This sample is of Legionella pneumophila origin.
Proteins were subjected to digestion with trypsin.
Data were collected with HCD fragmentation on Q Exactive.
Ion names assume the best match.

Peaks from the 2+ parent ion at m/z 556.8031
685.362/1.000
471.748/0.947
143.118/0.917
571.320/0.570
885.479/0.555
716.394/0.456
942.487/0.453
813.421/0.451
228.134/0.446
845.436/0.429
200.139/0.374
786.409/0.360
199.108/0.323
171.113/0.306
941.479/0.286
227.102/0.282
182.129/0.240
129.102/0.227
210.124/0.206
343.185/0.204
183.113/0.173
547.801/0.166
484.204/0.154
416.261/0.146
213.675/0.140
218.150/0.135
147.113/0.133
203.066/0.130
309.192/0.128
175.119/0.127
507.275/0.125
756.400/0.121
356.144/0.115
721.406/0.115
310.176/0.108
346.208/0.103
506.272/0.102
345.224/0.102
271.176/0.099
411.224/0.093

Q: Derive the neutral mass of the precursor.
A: 1111.592 Da; that is (m/z − 1.00728) times 2.

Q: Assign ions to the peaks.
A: y6 685.362 | y8 885.479 | b2 228.134 | a2 200.139 | y7 786.409 | b2-H2O 210.124 | y6++ 343.185 | precursor-H2O++ 547.801 | y3 416.261 | b3-H2O 309.192 | y1 175.119 | b3-NH3 310.176 | y2-NH3 271.176 | b4-NH3 411.224

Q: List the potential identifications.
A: QVVTPGDQLR, 90%

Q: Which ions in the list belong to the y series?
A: y1, y3, y6, y7 and y8.